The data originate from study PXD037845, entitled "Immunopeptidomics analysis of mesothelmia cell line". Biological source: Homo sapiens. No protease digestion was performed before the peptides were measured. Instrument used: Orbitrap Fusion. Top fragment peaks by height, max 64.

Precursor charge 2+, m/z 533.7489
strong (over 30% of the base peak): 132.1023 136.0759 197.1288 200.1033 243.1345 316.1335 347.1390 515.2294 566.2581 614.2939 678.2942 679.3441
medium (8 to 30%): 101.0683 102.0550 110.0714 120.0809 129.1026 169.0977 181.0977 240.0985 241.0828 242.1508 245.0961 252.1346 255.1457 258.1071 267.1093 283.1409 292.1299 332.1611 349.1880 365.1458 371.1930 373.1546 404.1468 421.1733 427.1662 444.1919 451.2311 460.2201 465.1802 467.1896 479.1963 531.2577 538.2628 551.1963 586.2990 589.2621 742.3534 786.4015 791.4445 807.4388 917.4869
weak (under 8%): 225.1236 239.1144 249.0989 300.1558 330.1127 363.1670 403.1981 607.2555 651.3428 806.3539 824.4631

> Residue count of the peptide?
It contains 9 residues.

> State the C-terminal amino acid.
Residue: leucine or isoleucine (L/I).

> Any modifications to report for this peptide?
Yes. The peptide carries the following: oxidation on M3.

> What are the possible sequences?
AQM(+15.99)PAYQEL [almost certain]

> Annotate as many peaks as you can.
{"y1 +L": 132.1023, "b2 +AQ": 200.1033, "b3 +M(+15.99)": 347.1390, "b4 +P": 444.1919, "b5 +A": 515.2294, "b6 +Y": 678.2942, "b7 +Q": 806.3539, "y2-H2O": 243.1345, "y3-H2O": 371.1930, "b3-CH4SO": 283.1409, "b3-NH3": 330.1127, "b4-NH3": 427.1662, "b5-CH4SO": 451.2311, "b6-CH4SO": 614.2939, "b7-CH4SO": 742.3534, "int. M(+15.99)PA": 316.1335, "int. PAY": 332.1611, "int. AYQ": 363.1670, "int. QM(+15.99)P": 373.1546, "int. YQE": 421.1733, "int. PAYQ": 460.2201, "int. M(+15.99)PAY": 479.1963, "int. PAYQE": 589.2621, "immonium E": 102.0550, "immonium Y": 136.0759}
Likely co-fragmented peptide: HEAEVLKQL, charge 2, m/z 533.80; its peaks: b2 267.1093, b4 467.1896, b5 566.2581, b6 679.3441, b7 807.4388